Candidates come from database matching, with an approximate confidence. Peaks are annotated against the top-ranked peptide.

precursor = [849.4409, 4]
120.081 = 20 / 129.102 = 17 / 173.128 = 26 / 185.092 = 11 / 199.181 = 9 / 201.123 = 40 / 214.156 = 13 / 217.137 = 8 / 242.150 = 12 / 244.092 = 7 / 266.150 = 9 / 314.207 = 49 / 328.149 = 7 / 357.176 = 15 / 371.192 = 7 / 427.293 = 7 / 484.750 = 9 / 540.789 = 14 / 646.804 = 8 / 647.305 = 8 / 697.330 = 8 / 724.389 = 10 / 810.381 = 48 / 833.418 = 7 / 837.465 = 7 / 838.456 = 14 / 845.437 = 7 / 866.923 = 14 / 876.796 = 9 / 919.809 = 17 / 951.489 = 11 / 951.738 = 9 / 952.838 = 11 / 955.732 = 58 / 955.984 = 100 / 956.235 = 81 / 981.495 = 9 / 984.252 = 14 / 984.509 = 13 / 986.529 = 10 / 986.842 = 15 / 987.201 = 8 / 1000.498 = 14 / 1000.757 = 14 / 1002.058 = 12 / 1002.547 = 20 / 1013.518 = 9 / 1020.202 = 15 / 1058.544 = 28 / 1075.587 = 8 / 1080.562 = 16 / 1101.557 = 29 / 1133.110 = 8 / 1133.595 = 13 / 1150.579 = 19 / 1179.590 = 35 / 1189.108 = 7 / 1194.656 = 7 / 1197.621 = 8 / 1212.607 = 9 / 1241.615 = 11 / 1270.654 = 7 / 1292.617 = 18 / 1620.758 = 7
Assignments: 357.18: b3, 540.79: b10++, 646.80: y11++, 647.31: y11++ M+1, 697.33: y12++, 810.38: y14++, 866.92: y15++, 1013.52: y27+++, 1080.56: b10, 1101.56: y19++, 1292.62: y11
Best candidate: EINPKGELQAILQDILPETPSYETEEKGPR (confidence 60%)

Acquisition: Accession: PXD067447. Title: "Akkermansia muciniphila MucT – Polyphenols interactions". Sample: Akkermansia muciniphila ATCC BAA-835. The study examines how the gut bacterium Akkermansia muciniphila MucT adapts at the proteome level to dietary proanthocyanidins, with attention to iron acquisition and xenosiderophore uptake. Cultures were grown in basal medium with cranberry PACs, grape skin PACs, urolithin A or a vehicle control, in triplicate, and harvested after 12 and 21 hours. Sample details: strain: MucT (ATCC BAA-835); material: cells; medium: basal medium; treatment: vehicle control; time: 12 h. Cleavage enzyme: trypsin. For these measurements the instrument was Orbitrap Exploris 480 and fragmentation was done by HCD.